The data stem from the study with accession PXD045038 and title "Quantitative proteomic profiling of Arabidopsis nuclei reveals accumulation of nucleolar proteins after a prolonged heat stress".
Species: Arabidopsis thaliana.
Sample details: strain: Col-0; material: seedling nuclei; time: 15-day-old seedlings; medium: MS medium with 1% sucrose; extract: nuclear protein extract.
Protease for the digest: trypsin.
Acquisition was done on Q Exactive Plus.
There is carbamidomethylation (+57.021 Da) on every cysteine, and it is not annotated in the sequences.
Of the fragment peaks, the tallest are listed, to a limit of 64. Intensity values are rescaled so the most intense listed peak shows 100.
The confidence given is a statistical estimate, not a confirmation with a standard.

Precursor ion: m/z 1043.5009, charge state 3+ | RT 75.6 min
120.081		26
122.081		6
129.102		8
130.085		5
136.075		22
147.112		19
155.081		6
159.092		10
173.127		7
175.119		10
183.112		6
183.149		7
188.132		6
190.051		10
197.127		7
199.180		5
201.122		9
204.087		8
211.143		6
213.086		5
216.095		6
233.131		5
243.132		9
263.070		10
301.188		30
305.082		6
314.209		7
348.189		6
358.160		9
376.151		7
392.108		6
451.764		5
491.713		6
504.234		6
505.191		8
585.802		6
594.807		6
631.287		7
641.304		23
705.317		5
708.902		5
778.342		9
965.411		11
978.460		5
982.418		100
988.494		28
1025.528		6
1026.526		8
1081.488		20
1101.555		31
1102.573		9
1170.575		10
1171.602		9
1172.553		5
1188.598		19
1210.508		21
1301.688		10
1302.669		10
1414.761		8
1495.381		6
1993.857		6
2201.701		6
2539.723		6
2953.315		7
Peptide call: [Acetyl]-M[Oxidation]DLGRFPIISILEDM[Oxidation]LEVPEDHNNEK (firm, 99%)
Elemental formula: C135H214N34O47S2
Calculated monoisotopic mass: 3127.4842 Da
Error: -1.1 ppm
Bonds covered: 14 of 25
Organism: Arabidopsis thaliana
Neutral mass: 3127.481 Da
Ions assigned: y1+ (147.112) | y4+ (504.234) | y5+ (641.304) | y8+ (982.418) | y8++ (491.713) | y9+ (1081.488) | b1+ (190.051) | b2+ (305.082) | b5+ (631.287) | b6+ (778.342) | b8+ (988.494) | b9+ (1101.555) | b10+ (1188.598) | b10++ (594.807) | b11+ (1301.688) | b12+ (1414.761) | y1-H2O+ (129.102) | y1-NH3+ (130.085) | y8-NH3+ (965.411) | b10-H2O+ (1170.575) | b10-NH3+ (1171.602) | b10-H2O++ (585.802) | int IS-CO (173.127) | int IS-H2O (183.112) | int PI-CO (183.149) | int VP (197.127) | int IS (201.122) | int PI (211.143) | int LE (243.132) | int DM[Oxidation] (263.070) | int IIS (314.209) | int LED (358.160) | int DM[Oxidation]L (376.151) | int EDM[Oxidation] (392.108) | int LEDM[Oxidation] (505.191) | immonium F (120.081)